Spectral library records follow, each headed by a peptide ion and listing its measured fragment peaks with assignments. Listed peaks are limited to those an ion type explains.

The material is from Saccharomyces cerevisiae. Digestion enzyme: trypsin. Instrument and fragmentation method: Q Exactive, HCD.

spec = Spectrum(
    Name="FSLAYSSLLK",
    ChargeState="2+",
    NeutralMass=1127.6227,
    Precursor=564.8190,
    mz=[84.081, 86.097, 120.081, 129.102, 136.076, 147.112, 207.112, 217.097, 235.106, 260.192, 330.178, 710.400, 781.438, 894.520],
    intensity=[9, 100, 60, 10, 9, 10, 18, 5, 9, 5, 8, 15, 17, 9],
    label=["imm K-17", "imm L/I", "imm F", "y1-18", "imm Y", "y1", "a2", "b2-18", "b2", "y2", "b3-18", "y6", "y7", "y8"]
)
Confidence: near certain